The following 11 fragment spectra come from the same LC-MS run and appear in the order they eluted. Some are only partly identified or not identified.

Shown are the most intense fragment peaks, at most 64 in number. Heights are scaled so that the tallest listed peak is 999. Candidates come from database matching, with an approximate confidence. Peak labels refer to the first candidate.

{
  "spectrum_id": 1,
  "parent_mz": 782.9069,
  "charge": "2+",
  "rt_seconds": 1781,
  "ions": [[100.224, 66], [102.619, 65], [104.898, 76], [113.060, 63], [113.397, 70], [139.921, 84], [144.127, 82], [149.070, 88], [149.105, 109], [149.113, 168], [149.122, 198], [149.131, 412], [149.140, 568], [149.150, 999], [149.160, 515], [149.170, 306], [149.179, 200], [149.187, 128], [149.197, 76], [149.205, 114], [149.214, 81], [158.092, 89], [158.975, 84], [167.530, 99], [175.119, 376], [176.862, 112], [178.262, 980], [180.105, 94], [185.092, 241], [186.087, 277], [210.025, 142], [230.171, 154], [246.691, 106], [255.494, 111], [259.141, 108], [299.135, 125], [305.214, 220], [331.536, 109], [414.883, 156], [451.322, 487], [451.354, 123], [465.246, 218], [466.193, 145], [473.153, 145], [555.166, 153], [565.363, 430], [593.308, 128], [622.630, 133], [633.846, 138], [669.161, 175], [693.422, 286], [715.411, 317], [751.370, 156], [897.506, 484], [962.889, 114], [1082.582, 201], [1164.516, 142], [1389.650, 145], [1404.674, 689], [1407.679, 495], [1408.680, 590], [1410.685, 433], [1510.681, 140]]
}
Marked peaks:
451.32  y1+
897.51  y5+
565.36  y2+
693.42  y3+
185.09  b2+
305.21  cleaved tag
1082.58  y7+
466.19  b5-NH3+
633.85  y9++
299.14  b3+
Putative peptide: [Acetyl]-AANPSGQGFQNK[TMTpro]
Chance of being right: 90%
Next best: none found

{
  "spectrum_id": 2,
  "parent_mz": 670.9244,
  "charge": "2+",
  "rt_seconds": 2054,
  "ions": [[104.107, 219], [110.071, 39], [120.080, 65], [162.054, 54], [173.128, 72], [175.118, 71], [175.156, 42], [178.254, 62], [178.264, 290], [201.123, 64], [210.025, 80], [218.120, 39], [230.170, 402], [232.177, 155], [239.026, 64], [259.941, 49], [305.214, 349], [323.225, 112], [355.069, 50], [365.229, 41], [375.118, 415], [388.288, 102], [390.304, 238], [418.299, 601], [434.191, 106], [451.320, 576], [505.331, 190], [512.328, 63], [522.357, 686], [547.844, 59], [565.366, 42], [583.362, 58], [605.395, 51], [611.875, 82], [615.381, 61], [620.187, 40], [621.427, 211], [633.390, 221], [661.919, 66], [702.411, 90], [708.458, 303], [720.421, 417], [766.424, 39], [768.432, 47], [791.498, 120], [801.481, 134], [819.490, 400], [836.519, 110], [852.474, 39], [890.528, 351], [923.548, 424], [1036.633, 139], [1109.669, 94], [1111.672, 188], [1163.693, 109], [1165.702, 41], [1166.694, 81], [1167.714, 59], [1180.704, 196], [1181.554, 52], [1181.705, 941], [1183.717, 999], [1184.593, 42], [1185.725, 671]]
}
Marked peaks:
522.36  y2+
418.30  b1+
451.32  y1+
923.55  y6+
720.42  b4+
819.49  b5+
890.53  b6+
305.21  cleaved tag
390.30  a1+
621.43  y3+
505.33  b2+
801.48  b5-H2O+
791.50  a5+
836.52  y5+
702.41  b4-H2O+
661.92  p-H2O++
Putative peptide: [TMTpro]-LSTNVAK[TMTpro]
Chance of being right: 55%
Next best: none of these (45%)

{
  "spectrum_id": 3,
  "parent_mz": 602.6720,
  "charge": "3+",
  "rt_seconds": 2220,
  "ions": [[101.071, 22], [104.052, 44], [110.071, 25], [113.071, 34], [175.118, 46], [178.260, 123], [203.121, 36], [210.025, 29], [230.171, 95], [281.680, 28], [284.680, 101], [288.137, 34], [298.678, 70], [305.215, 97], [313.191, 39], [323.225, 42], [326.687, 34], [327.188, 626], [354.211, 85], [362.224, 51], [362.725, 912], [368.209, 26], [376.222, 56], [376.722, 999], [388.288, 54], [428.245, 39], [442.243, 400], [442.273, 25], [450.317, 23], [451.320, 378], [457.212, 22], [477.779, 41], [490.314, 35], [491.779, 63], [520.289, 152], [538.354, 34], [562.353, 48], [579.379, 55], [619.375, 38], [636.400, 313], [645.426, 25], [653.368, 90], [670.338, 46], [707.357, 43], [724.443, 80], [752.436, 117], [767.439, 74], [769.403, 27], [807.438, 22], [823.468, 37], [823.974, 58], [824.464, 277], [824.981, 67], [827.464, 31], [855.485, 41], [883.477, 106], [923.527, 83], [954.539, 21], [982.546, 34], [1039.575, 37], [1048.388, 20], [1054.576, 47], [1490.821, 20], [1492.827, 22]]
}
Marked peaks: none made
Putative peptide: unidentified

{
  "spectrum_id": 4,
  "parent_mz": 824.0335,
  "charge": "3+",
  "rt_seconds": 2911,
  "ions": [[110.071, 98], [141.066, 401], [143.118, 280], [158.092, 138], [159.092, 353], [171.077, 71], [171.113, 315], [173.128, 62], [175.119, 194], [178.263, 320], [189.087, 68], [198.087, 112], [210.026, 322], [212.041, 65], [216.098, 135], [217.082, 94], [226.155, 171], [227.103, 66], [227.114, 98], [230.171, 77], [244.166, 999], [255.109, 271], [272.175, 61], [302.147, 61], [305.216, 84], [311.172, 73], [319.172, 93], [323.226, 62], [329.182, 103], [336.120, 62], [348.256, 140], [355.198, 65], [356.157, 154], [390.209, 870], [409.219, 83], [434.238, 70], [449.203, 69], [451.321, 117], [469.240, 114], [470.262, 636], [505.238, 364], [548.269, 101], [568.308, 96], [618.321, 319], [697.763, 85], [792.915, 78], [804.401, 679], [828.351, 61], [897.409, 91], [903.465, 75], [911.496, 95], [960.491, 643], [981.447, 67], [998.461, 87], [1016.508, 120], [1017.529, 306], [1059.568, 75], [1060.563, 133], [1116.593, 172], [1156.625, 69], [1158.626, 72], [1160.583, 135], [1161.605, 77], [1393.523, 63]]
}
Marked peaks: none made
Putative peptide: not identified

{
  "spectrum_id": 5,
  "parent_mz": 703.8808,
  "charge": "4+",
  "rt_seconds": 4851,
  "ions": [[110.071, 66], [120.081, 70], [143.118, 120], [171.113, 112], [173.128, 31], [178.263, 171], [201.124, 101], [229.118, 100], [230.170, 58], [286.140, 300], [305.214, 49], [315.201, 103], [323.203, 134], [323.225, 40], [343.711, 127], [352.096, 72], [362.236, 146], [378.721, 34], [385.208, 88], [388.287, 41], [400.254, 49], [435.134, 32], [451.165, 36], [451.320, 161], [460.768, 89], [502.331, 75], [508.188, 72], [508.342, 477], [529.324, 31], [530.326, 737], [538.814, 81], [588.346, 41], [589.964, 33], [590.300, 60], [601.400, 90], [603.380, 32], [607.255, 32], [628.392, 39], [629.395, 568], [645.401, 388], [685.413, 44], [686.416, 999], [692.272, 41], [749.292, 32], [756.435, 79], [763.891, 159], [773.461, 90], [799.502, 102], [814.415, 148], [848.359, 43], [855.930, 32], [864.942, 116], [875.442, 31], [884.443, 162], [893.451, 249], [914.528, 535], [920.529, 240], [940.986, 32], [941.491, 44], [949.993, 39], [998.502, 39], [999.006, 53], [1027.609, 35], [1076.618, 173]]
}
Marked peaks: none made
Putative peptide: unidentified

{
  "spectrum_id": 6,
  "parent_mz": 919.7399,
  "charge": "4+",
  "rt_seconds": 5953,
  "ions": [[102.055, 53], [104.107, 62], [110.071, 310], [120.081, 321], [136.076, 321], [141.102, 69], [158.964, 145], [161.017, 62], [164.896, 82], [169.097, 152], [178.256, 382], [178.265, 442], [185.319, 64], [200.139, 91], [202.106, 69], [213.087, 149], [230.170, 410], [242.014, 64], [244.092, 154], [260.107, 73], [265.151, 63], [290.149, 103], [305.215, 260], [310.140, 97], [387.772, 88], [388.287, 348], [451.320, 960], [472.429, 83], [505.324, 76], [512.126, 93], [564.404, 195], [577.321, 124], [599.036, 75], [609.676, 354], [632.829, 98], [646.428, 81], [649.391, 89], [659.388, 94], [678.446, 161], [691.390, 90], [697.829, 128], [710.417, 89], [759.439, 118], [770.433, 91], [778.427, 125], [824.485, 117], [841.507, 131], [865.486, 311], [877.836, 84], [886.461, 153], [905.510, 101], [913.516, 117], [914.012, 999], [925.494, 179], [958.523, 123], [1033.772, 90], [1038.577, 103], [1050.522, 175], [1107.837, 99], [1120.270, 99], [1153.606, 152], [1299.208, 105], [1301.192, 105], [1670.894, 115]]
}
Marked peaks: none made
Putative peptide: not identified

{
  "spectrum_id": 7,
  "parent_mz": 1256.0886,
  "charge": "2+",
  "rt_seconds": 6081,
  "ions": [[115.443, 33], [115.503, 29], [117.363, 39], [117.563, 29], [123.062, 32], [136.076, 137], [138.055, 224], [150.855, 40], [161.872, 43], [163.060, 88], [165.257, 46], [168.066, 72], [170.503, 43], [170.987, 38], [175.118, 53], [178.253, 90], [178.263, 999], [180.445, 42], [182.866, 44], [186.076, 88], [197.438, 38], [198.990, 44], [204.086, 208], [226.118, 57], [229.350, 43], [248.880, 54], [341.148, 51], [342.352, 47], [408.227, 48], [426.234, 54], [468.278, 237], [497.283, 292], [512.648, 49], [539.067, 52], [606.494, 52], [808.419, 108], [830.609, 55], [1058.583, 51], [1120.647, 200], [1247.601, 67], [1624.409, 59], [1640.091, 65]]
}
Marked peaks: none made
Putative peptide: unassigned

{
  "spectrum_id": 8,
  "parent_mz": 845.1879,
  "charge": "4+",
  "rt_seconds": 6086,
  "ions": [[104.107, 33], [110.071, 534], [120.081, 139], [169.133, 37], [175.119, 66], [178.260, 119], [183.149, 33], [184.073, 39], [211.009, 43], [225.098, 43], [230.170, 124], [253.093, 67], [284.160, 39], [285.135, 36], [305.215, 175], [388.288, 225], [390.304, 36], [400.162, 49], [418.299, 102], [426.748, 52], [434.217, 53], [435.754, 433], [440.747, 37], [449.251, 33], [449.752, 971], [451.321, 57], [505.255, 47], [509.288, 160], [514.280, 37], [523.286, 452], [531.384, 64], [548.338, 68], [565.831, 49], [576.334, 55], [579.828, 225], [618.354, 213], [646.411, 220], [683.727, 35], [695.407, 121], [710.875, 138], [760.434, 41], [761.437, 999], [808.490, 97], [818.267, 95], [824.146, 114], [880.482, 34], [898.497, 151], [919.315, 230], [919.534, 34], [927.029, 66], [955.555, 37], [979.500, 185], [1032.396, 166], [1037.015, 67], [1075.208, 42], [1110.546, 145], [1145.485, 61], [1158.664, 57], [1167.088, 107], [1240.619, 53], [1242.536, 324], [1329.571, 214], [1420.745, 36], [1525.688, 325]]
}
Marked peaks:
761.44  b4+
110.07  imm. H
1525.69  y10+
646.41  b3+
979.50  y11++
305.22  cleaved tag
548.34  y2-NH3+
1037.02  y12++
927.03  b12++
451.32  y1+
1420.75  b11+
Putative peptide: [TMTpro]-EVLDSLGSSLDK[TMTpro]MC[Carbamidomethyl]HSAQMDNK[TMTpro]
Chance of being right: 85%
Next best: none of these (15%)

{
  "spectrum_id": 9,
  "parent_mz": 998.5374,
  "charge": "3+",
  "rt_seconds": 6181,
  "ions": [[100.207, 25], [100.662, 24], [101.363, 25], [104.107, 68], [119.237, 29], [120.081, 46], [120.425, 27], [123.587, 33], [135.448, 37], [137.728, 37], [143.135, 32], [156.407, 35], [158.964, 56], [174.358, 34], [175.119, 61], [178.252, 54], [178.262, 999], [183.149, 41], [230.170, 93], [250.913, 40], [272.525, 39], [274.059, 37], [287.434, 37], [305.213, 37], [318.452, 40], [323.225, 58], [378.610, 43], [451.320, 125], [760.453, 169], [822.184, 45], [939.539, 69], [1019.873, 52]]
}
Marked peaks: none made
Putative peptide: none found

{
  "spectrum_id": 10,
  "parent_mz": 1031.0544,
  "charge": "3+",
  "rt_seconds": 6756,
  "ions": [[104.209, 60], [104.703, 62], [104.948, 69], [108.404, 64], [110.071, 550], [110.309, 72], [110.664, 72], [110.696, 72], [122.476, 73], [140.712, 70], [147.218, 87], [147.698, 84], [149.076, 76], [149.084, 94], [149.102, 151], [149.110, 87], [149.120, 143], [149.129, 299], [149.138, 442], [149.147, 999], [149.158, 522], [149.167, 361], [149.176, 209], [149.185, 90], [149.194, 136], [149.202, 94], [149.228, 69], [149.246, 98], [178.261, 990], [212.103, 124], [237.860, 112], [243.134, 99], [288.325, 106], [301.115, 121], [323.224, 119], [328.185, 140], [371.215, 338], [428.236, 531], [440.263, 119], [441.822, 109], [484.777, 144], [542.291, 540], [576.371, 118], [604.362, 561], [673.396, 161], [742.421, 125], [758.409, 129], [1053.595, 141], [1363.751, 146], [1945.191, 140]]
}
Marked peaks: none made
Putative peptide: no reliable match

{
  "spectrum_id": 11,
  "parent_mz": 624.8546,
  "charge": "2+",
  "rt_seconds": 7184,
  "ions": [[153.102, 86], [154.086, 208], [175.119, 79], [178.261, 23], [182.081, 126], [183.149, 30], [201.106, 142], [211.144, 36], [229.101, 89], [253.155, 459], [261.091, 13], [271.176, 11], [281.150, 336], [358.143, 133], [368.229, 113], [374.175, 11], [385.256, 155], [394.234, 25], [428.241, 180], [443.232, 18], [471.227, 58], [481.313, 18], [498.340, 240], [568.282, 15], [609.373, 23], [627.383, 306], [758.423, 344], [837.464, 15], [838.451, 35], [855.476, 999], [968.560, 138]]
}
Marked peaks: none made
Putative peptide: unknown

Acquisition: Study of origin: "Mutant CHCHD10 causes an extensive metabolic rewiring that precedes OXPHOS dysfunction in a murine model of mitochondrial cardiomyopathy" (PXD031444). This one is from Mus musculus. Sample conditions: material: heart. Digested with trypsin. The spectra come from Orbitrap Fusion Lumos, and fragmentation was by HCD.